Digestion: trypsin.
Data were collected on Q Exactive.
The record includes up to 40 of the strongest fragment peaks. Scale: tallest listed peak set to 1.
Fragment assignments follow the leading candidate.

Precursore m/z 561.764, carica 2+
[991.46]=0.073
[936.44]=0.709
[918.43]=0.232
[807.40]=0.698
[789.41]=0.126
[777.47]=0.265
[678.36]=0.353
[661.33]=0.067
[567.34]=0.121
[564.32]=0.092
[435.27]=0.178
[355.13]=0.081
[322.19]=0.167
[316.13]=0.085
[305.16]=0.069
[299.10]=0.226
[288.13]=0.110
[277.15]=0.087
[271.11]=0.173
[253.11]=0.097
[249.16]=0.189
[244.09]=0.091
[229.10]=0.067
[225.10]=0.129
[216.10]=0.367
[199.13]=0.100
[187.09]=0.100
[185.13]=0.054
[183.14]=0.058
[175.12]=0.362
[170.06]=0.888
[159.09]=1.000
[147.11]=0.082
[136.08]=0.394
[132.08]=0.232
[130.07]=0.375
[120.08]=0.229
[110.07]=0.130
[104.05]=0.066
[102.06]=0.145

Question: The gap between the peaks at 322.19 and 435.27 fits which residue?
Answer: A residue mass of 113.08, that of leucine or isoleucine (L/I), matches the observed gap of 113.08.

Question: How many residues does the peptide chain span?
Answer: The peptide has 8 residues.

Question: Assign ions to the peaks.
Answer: {"y1 +R": 175.12, "y2 +F": 322.19, "y3 +L": 435.27, "y4 +E": 564.32, "y5 +N": 678.36, "y6 +E": 807.40, "y7 +E": 936.44, "b2 +WE": 316.13, "y2-NH3": 305.16, "y5-NH3": 661.33, "y7-H2O": 918.43, "a2": 288.13, "int EN": 244.09, "Imm-E": 102.06, "Imm-F": 120.08, "Imm-W": 159.09}

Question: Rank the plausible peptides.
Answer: WEENELFR
Reliability: 0.99

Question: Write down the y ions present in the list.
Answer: y1, y2, y3, y4, y5, y6 and y7.

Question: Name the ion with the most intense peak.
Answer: At m/z 159.09 the ion is Imm-W, which denotes the immonium ion of tryptophan.

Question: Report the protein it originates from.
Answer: Cytoskeleton associated protein 4 (A0A8V0YFA7), residues 213 to 220.

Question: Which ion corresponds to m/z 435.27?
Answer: Identity of m/z 435.27: y3 - the last 3 residues (LFR), charge 1+.